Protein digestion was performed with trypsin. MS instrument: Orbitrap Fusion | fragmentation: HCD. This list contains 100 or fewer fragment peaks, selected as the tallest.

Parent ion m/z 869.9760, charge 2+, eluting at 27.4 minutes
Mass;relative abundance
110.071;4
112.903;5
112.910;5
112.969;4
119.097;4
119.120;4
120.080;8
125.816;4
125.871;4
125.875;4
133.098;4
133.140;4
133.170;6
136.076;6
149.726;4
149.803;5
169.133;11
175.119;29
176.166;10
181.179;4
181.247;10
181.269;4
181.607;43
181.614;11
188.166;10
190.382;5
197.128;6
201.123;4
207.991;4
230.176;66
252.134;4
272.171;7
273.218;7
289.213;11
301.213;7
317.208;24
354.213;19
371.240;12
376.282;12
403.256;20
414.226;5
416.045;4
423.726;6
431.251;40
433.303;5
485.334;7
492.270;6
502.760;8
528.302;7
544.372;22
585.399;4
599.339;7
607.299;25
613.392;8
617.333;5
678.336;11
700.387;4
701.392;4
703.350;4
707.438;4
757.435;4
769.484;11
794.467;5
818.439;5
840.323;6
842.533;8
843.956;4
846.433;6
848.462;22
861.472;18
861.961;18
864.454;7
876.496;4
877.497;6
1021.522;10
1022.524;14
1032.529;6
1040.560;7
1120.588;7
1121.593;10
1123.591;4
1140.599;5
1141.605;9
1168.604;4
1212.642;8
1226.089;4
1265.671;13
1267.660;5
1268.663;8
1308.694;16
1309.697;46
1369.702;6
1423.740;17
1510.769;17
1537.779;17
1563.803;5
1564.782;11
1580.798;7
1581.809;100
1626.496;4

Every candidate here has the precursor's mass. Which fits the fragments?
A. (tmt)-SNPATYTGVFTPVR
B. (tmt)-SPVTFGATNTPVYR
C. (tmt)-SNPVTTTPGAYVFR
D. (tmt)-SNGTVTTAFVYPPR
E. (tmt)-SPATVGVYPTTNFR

Option A: (tmt)-SNPATYTGVFTPVR.

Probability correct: 99%
Matched peaks: 175.119 (y1); 371.240 (y3); 876.496 (y8); 1140.599 (y10); 1308.694 (y12); 317.208 (b1); 431.251 (b2); 528.302 (b3); 599.339 (b4); 700.387 (b5); 1021.522 (b8); 1120.588 (b9); 1267.660 (b10); 354.213 (y3-17); 701.392 (y6-17); 757.435 (y7-18); 1022.524 (y9-17); 1123.591 (y10-17); 703.350 (y13-17(2+)); 414.226 (b2-17); 846.433 (b6-17); 289.213 (a1); 403.256 (a2); 861.472 (p-17(2+)); 120.080 (Imm-F); 136.076 (Imm-Y); 1268.663 (b10 isotope)